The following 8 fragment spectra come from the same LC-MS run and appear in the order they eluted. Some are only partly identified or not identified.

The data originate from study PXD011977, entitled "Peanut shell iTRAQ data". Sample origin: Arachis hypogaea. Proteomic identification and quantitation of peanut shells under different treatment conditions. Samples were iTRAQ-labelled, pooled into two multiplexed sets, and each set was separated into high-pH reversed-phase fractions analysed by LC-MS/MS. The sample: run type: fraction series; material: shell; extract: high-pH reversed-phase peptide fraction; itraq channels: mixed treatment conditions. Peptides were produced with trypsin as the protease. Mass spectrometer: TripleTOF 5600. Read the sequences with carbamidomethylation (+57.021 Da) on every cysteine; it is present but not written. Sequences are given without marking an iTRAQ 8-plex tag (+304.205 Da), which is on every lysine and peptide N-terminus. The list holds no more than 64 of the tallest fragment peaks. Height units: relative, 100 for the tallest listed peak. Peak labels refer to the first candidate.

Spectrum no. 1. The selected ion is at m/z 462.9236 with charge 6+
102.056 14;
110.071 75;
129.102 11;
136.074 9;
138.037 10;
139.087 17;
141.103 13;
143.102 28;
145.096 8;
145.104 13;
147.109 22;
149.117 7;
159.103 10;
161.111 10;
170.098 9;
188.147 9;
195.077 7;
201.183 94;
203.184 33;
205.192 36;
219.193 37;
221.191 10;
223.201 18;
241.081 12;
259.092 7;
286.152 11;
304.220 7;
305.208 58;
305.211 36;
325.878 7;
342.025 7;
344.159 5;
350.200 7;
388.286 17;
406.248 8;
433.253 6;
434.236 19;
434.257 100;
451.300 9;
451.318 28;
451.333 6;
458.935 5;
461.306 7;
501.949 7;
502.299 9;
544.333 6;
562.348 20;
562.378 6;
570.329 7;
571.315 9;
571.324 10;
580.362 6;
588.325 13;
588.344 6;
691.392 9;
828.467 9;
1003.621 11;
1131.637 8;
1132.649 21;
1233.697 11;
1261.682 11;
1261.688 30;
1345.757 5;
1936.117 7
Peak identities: no ion series assigned
Sequence: no peptide assigned
Observed mass: 2771.498 Da

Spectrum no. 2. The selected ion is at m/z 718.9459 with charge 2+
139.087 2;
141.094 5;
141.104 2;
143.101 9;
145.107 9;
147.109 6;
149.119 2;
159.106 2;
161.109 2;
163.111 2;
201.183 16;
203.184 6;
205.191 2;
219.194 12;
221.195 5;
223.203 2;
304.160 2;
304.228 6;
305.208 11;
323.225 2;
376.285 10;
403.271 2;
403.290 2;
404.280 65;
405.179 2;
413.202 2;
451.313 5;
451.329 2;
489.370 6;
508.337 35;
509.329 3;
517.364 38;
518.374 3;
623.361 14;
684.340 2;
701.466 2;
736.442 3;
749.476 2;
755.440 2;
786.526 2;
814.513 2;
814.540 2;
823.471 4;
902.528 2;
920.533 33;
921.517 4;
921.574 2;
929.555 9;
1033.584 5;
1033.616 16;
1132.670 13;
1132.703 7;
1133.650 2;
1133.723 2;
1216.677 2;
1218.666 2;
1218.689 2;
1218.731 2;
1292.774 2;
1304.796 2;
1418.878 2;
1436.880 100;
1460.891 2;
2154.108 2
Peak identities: 305.208 whole tag | 376.285 a(1) | 404.280 b(1) | 451.313 y(1) | 489.370 a(2) | 508.337 y(2) | 517.364 b(2) | 749.476 y(5) | 920.533 y(7) | 929.555 b(7) | 1033.616 y(8)
Sequence: VIGNGAIGK (confidence 0.55)
Observed mass: 1435.877 Da

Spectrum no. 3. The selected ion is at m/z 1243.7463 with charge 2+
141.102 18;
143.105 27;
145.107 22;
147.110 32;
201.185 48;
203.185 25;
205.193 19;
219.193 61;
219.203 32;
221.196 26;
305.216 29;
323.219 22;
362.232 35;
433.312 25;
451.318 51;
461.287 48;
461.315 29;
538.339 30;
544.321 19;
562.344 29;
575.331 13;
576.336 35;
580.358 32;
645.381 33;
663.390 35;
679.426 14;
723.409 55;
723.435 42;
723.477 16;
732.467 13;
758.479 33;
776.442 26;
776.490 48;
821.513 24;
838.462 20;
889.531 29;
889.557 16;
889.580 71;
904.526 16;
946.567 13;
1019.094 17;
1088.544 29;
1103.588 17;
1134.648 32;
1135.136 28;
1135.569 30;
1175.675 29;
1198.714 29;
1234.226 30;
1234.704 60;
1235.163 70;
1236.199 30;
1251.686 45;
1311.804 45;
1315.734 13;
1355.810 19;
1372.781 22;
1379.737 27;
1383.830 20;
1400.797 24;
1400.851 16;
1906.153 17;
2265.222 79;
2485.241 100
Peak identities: no ion series assigned
Sequence: unassigned
Observed mass: 2485.478 Da

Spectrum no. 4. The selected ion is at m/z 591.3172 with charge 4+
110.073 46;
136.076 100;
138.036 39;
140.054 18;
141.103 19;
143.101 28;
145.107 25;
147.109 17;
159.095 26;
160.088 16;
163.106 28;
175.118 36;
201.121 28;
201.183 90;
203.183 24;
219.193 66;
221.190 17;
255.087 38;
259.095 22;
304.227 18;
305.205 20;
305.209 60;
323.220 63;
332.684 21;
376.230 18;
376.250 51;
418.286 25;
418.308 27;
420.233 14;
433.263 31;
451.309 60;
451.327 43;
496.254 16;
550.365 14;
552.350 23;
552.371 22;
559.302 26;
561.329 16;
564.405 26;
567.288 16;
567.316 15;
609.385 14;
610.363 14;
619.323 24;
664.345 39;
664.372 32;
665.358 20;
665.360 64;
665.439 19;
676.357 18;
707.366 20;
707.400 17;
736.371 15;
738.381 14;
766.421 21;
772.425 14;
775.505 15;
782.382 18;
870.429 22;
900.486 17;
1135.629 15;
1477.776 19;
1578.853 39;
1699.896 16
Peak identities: no ion series assigned
Sequence: unidentified
Observed mass: 2361.240 Da

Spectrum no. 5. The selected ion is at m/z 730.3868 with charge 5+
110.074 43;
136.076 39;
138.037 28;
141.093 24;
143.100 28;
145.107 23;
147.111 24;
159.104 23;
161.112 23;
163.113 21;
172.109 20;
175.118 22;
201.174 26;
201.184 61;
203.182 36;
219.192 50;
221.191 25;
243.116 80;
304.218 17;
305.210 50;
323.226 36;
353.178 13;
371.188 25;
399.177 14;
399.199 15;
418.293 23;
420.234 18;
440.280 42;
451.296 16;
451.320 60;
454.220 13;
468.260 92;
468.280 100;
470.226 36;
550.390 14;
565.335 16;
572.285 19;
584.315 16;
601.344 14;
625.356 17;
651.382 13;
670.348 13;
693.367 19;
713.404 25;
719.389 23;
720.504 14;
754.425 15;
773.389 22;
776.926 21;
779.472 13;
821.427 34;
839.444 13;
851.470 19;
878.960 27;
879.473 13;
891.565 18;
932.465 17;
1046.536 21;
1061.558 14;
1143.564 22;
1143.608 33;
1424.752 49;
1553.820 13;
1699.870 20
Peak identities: no ion series assigned
Sequence: no peptide assigned
Observed mass: 3646.898 Da

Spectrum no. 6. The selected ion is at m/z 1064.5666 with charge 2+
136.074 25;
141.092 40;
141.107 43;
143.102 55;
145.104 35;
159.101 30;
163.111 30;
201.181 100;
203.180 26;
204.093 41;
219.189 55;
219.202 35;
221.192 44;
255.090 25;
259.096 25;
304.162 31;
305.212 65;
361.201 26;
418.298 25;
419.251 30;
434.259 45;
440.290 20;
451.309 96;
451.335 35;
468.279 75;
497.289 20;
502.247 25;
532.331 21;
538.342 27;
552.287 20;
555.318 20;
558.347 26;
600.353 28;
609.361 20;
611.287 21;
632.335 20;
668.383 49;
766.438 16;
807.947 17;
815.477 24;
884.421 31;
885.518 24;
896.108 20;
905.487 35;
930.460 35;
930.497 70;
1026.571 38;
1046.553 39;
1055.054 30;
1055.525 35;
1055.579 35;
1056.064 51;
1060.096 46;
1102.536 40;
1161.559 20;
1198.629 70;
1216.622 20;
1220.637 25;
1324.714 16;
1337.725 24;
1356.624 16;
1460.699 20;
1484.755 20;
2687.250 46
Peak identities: 136.074 immonium Y | 305.212 whole tag | 468.279 b(1) | 555.318 b(2) | 668.383 b(3) | 930.497 b(5) | 1026.571 y(6) | 1056.064 p-NH3^2+ | 1102.536 b(7) | 1198.629 y(8)
Sequence: YSIFDGDIGQNYK (confidence 0.50)
Observed mass: 2127.119 Da

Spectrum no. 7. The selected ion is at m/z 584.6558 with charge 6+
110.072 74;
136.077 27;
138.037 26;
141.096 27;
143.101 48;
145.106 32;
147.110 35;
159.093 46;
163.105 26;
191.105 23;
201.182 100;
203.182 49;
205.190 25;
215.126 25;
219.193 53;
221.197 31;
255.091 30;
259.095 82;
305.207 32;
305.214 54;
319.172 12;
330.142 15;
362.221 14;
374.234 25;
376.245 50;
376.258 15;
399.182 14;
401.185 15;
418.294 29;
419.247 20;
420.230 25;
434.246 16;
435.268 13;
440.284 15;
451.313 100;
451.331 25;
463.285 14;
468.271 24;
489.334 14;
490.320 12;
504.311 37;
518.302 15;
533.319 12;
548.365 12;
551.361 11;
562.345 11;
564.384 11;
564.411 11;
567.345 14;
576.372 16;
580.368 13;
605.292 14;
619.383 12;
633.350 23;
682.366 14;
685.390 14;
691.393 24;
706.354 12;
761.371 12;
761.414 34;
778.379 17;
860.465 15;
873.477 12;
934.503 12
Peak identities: 110.072 immonium H | 305.214 whole tag | 376.245 b(1) | 451.313 y(1) | 504.311 b(2) | 562.345 y(5)-NH3^2+ | 633.350 b(3) | 761.414 b(4) | 860.465 b(5)
Sequence: AQEQVVAGTMHHLTIEAIEAGEKK (confidence 0.55)
Observed mass: 3501.891 Da

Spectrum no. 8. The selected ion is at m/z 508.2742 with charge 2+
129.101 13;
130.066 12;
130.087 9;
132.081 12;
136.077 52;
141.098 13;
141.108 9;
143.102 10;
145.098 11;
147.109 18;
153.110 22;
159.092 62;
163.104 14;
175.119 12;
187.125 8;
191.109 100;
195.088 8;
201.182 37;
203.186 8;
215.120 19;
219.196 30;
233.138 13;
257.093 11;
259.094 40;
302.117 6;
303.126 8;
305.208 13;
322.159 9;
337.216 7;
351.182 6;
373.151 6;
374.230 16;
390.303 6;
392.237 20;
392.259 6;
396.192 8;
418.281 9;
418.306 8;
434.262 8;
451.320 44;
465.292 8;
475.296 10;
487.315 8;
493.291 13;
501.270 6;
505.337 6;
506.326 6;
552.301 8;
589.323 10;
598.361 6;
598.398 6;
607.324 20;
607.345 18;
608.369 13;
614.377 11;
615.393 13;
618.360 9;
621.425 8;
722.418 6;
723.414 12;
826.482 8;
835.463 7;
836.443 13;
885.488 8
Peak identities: no ion series assigned
Sequence: none found
Observed mass: 1014.534 Da